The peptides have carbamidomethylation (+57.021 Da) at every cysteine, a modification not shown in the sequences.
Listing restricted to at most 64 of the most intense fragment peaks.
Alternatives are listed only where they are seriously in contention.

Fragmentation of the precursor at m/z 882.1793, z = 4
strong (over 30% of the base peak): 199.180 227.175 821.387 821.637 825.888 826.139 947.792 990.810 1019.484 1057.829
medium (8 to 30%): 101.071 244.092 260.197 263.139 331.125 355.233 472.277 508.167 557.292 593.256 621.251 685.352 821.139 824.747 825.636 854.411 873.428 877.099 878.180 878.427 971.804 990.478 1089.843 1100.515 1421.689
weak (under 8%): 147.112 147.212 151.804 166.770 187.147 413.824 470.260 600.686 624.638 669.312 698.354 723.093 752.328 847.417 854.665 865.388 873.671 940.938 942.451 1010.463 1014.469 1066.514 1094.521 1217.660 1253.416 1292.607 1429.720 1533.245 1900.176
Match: LLQDSGAPDGTLNIIHGQHEAVN[Deamidated]FICDHPDIK
Estimated probability: 45%
Next best: LLQDSGAPDGTLNIIHGQ[Deamidated]HEAVNFICDHPDIK, 35%; LLQDSGAPDGTLN[Deamidated]IIHGQHEAVNFICDHPDIK, 5%
Same sequence; the site is what is uncertain.
Peaks accounted for (best match):
101.071,imm. Q
147.112,y1
199.180,a2
227.175,b2
244.092,QD internal
260.197,y2
331.125,QDS internal
355.233,b3
470.260,b4
472.277,y4
557.292,b5
685.352,b7
825.636,y30⁴⁺
825.888,y30⁴⁺ 13C
826.139,y30⁴⁺ 13C2
877.099,y23³⁺
940.938,y16²⁺
947.792,y25³⁺
990.478,y27³⁺
990.810,y27³⁺ 13C
1019.484,y28³⁺
1057.829,y29³⁺
1100.515,y30³⁺

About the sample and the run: The sample is from Homo sapiens. Recorded for this sample: clinical group: histologically normal; time: adult; material: liver; extract: basic reversed-phase peptide fractionation; method: basic reversed-phase fractionation, LTQ Orbitrap Velos; fraction: 20. Protein cleavage by trypsin. The peptide ions were fragmented by HCD.